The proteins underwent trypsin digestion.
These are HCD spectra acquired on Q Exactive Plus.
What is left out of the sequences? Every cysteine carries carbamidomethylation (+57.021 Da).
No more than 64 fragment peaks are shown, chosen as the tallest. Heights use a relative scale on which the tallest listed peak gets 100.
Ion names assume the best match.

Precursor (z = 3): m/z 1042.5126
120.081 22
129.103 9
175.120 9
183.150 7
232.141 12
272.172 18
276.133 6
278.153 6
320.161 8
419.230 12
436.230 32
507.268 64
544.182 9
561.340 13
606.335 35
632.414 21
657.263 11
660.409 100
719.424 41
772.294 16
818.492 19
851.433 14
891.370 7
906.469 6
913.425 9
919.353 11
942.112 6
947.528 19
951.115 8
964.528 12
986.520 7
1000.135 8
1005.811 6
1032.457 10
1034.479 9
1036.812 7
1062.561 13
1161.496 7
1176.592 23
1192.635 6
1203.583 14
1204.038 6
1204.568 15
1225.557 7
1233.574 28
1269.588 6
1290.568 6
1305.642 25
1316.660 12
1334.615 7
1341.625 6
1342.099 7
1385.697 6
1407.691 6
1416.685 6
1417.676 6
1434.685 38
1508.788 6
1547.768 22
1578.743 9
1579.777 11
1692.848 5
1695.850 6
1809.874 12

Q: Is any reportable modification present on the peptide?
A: Yes, modified as follows: deamidation on N13.

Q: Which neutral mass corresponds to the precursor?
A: The neutral mass is 3124.516 Da, from (m/z − 1.00728) × 3.

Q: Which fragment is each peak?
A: [(175.120, "y1"), (232.141, "y2"), (436.230, "y4"), (507.268, "y5"), (606.335, "y6"), (719.424, "y7"), (818.492, "y8"), (947.528, "y9"), (1062.561, "y10"), (1176.592, "y11"), (1305.642, "y12"), (1434.685, "y13"), (1547.768, "y14"), (1809.874, "y16"), (1233.574, "y22²⁺"), (561.340, "b5"), (660.409, "b6"), (986.520, "b9"), (1203.583, "b11"), (1316.660, "b12"), (1578.743, "b14"), (1416.685, "y13-H2O"), (1417.676, "y13-NH3"), (272.172, "b5-H2O²⁺"), (632.414, "a6"), (276.133, "internal AGF"), (320.161, "internal TAF"), (419.230, "internal TAFV"), (544.182, "internal PNDGC"), (657.263, "internal PNDGCL"), (120.081, "Imm-F")]

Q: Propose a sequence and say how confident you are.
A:
1) KITAFVPNDGCLN[+0.9840]FIEENDEVLVAGFGR (95%)

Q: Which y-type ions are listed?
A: y1, y2, y4, y5, y6, y7, y8, y9, y10, y11, y12, y13, y14, y16 and y22.